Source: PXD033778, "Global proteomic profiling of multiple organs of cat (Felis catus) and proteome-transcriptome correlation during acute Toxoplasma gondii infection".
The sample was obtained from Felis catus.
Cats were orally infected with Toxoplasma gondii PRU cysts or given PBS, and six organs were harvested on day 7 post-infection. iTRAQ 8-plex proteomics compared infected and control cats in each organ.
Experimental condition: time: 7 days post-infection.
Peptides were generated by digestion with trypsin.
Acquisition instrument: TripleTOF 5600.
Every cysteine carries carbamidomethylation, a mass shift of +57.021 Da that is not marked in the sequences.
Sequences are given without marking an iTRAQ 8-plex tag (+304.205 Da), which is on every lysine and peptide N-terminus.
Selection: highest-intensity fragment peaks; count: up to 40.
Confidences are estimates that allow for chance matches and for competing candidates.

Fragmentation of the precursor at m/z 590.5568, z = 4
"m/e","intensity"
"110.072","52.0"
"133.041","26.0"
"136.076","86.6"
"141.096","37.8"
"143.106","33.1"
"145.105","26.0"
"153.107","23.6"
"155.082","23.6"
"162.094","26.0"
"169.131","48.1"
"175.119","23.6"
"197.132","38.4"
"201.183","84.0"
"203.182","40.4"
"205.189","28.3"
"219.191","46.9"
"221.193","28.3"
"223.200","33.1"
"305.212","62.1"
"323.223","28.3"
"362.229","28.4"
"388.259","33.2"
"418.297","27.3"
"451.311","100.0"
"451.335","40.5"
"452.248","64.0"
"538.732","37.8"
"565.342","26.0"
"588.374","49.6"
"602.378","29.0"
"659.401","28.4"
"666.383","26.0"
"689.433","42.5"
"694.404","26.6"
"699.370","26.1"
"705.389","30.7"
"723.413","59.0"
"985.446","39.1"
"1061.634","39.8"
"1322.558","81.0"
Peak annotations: y1 451.311 | y3 694.404 | b3 699.370 | b6++ 538.732 | b8-H2O 1322.558 | imm. H 110.072 | imm. Y 136.076 | tag ion 305.212
Candidate sequences: {"QEHCGCYTLLVENK": "90%"}
Theoretical neutral mass: 2358.1922 Da | Matched intensity: 29% | Bond coverage: 4 of 13 | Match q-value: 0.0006 | From protein: Myosin light chain kinase, smooth muscle (MYLK, A0ABI7XV90) | Location: 1454-1467